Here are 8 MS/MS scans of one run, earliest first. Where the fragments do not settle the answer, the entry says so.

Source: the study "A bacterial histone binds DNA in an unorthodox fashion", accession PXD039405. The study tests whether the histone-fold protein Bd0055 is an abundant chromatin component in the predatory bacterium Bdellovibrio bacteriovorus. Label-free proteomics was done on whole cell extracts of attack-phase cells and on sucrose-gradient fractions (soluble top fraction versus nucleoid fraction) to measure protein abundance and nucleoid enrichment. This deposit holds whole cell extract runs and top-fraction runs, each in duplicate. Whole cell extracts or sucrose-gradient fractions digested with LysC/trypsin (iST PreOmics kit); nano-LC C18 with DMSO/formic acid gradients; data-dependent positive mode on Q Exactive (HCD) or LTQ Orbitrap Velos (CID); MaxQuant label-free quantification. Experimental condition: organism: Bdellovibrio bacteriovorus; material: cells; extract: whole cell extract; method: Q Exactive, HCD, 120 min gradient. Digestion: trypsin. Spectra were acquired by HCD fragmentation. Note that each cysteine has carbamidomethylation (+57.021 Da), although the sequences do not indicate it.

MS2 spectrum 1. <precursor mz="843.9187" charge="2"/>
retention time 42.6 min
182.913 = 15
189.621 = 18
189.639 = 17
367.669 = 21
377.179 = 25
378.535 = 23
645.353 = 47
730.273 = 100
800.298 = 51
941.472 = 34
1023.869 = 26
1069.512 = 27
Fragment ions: 941.472 [y8], 1069.512 [y9 +Q], 377.179 [b3 +NYV]
Best hit: NYVLQQHQTAQNSR [60%]

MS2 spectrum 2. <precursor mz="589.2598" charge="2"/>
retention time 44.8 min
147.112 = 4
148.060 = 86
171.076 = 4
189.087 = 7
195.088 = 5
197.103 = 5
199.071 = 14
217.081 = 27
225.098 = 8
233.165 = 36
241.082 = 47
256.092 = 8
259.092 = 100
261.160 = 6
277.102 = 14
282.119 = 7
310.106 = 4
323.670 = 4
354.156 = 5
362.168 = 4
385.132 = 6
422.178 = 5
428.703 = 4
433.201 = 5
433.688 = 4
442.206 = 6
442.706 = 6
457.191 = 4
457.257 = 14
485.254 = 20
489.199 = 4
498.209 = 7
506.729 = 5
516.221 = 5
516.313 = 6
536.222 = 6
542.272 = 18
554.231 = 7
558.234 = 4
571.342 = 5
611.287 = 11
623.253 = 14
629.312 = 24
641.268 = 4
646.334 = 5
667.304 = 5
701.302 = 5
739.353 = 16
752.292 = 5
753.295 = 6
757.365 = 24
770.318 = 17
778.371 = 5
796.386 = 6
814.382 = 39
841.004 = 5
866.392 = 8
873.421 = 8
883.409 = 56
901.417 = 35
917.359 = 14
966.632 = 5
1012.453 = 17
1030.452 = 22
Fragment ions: 148.060 [y1 +E], 277.102 [y2 +E], 917.359 [y9], 261.160 [b2 +LF], 485.254 [b4 +SH], 542.272 [b5 +G], 629.312 [b6 +S], 757.365 [b7 +Q], 814.382 [b8 +G], 901.417 [b9 +S], 1030.452 [b10 +E], 259.092 [y2-H2O], 611.287 [b6-H2O], 739.353 [b7-H2O], 796.386 [b8-H2O], 883.409 [b9-H2O], 442.206 [b9-H2O^2], 442.706 [b9-NH3^2], 1012.453 [b10-H2O], 506.729 [b10-H2O^2], 233.165 [a2], 457.257 [a4], 873.421 [a9], 189.087 [int SE-CO], 195.088 [int HG], 197.103 [int SH-CO], 199.071 [int SE-H2O], 217.081 [int SE], 225.098 [int SH], 282.119 [int SHG]
Best hit: LFSHGSQGSEE [99%]

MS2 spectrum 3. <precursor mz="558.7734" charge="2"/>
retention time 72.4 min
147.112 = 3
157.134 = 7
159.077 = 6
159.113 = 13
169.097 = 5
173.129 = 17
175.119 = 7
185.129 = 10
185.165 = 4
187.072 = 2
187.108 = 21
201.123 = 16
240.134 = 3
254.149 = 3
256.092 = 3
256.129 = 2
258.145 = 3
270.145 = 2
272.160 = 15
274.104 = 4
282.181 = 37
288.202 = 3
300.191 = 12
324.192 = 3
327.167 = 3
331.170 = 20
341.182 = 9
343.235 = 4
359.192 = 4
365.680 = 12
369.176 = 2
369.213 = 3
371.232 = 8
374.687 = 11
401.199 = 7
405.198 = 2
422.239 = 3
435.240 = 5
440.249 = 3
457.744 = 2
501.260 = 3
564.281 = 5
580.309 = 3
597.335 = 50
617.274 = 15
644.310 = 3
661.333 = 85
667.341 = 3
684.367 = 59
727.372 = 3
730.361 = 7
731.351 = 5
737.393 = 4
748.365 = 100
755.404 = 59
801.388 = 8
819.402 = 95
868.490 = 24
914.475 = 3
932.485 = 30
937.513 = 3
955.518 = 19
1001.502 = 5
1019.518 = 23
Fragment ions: 147.112 [y1 +K], 405.198 [y3 +EE], 617.274 [y5 +PD], 730.361 [y6 +L], 365.680 [y6^2], 187.072 [b2 +AD], 274.104 [b3 +S], 597.335 [b6 +LLP], 258.145 [y2-H2O], 256.092 [b3-H2O], 369.176 [b4-H2O], 159.077 [a2]
Best hit: ADSLLPDEEK [90%]

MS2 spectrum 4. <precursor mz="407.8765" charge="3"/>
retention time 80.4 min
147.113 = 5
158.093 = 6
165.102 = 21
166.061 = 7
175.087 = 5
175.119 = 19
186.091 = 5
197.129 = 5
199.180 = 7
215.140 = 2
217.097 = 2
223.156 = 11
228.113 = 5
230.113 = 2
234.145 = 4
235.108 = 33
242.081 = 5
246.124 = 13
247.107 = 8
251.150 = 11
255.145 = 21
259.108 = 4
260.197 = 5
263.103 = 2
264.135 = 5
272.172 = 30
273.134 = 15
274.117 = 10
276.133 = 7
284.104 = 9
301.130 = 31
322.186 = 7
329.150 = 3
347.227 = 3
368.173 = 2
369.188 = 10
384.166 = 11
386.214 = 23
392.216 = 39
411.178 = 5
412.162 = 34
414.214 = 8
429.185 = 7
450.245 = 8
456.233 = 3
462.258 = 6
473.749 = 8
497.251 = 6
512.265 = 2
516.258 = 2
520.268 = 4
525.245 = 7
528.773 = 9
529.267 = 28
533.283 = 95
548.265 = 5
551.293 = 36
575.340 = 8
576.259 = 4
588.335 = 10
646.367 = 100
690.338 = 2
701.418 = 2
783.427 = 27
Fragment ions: 175.119 [y1 +R], 272.172 [y2 +P], 386.214 [y3 +N], 533.283 [y4 +F], 646.367 [y5 +L], 783.427 [y6 +H], 392.216 [y6^2], 473.749 [y7^2 +Y], 276.133 [b2 +FQ], 576.259 [b4 +YH], 158.093 [y1-NH3], 255.145 [y2-NH3], 369.188 [y3-NH3], 516.258 [y4-NH3], 529.267 [y8-NH3^2], 259.108 [b2-NH3], 548.265 [a4], 223.156 [int HL-CO], 251.150 [int HL], 273.134 [int YH-CO], 301.130 [int YH], 414.214 [int YHL], 429.185 [int QYH], 512.265 [int HLFN]
Best hit: FQYHLFNPR [99%]

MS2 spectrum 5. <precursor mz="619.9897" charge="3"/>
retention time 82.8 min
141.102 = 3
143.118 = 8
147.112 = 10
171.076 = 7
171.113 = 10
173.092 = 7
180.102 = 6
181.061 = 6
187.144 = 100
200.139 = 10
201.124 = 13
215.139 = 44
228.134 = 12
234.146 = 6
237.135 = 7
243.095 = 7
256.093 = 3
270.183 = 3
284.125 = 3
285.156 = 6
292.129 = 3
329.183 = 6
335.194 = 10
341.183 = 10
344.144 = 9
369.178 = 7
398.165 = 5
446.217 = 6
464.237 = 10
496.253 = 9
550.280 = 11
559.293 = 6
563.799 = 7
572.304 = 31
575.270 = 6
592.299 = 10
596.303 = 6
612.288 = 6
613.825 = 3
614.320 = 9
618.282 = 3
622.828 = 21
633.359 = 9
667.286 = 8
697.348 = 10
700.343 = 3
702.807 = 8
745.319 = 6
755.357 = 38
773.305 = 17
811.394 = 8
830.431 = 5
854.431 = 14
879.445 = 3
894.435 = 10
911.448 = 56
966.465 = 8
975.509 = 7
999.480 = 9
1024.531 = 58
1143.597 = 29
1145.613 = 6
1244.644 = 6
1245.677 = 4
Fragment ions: 147.112 [y1 +K], 633.359 [y6], 975.509 [y9 +DNL], 1143.597 [y11 +PA], 572.304 [y11^2], 1244.644 [y12 +T], 622.828 [y12^2], 614.320 [b6], 613.825 [y12-H2O^2], 256.093 [b3-H2O], 369.178 [b4-H2O], 596.303 [b6-H2O], 697.348 [b7-H2O], 284.125 [int PAD], 285.156 [int GLN], 329.183 [int NIT], 398.165 [int PADN]
Best hit: ESGLNITPADNLTDAAKK [90%]
Likely also present: TILGVYQETSK (2+, m/z 619.84): 215.139 [b2], 234.146 [y2], 335.194 [y3], 464.237 [y4], 755.357 [y6], 911.448 [y8], 1024.531 [y9]

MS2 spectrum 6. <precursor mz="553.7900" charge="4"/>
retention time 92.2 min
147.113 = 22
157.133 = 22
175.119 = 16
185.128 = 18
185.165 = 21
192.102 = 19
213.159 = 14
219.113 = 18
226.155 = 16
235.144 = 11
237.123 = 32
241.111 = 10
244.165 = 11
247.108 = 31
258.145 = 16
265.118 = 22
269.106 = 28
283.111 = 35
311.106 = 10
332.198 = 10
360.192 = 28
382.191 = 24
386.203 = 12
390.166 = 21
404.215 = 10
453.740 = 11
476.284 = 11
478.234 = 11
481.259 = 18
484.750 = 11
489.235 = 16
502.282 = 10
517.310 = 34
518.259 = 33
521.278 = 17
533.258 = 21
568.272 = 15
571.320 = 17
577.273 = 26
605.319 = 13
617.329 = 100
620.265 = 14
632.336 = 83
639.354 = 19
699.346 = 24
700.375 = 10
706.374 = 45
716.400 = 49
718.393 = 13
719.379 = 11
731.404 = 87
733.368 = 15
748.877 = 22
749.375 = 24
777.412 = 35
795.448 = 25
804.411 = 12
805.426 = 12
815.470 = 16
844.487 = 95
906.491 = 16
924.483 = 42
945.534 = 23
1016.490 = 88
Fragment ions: 147.113 [y1 +K], 404.215 [y3 +EQ], 533.258 [y4 +E], 733.368 [y6 +SL], 804.411 [y7 +A], 1016.490 [y9 +PD], 577.273 [y10^2 +H], 699.346 [y12^2 +LM], 748.877 [y13^2 +V], 226.155 [b2 +KP], 518.259 [b4 +YE], 617.329 [b5 +V], 716.400 [b6 +V], 815.470 [b7 +V], 258.145 [y2-NH3], 386.203 [y3-H2O], 568.272 [y10-H2O^2], 382.191 [int LMH], 390.166 [int PYE], 481.259 [int VLMH], 489.235 [int PYEV], 749.375 [y13^2 iso1]
Best hit: KPYEVVVLMHPDASLEEQK [99%]

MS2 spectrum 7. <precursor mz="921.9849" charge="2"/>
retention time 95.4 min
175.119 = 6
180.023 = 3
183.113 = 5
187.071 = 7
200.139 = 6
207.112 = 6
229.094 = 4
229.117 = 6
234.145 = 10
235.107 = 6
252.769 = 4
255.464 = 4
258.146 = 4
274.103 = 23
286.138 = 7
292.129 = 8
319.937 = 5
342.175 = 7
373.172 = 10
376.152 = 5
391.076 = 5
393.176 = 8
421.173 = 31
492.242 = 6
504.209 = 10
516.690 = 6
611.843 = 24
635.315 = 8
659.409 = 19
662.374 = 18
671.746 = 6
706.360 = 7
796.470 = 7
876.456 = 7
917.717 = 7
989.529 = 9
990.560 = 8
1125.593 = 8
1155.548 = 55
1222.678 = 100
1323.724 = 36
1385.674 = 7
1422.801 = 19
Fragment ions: 234.145 [y2 +SK], 659.409 [y7], 796.470 [y8 +H], 1222.678 [y12], 611.843 [y12^2], 1323.724 [y13 +T], 662.374 [y13^2], 1422.801 [y14 +V], 235.107 [b2 +FS], 292.129 [b3 +G], 421.173 [b4 +E], 207.112 [a2], 393.176 [a4], 187.071 [int GE], 229.117 [int EV], 274.103 [int SGE], 286.138 [int GEV], 373.172 [int SGEV], 635.315 [int PESLHA]
Best hit: FSGEVTPESLHAAGLISK [90%]

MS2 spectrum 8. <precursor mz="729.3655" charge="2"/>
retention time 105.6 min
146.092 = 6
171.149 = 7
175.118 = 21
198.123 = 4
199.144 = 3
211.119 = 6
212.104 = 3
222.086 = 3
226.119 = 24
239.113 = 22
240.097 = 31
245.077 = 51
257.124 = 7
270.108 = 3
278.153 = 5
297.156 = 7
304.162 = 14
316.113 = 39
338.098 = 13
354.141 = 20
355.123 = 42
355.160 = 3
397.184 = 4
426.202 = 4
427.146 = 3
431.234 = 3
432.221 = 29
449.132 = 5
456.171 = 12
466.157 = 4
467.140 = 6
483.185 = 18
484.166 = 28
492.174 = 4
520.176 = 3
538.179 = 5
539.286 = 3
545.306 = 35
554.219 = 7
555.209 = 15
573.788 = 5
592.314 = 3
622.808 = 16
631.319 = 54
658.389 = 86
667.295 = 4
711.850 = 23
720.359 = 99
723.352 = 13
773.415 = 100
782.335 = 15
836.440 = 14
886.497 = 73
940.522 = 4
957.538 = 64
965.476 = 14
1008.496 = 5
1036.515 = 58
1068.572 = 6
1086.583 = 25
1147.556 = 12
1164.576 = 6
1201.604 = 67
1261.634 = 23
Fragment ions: 175.118 [y1 +R], 304.162 [y2 +E], 432.221 [y3 +Q], 545.306 [y4 +L], 658.389 [y5 +L], 773.415 [y6 +D], 886.497 [y7 +L], 957.538 [y8 +A], 1086.583 [y9 +E], 1201.604 [y10 +D], 257.124 [b2 +QQ], 940.522 [y8-NH3], 1068.572 [y9-H2O], 239.113 [b2-H2O], 240.097 [b2-NH3], 354.141 [b3-H2O], 355.123 [b3-NH3], 483.185 [b4-H2O], 484.166 [b4-NH3], 554.219 [b5-H2O], 555.209 [b5-NH3], 782.335 [b7-H2O], 1008.496 [b9-H2O], 720.359 [precursor-H2O^2], 245.077 [int DE], 316.113 [int DEA]
Best hit: QQDEALDLLQER [99%]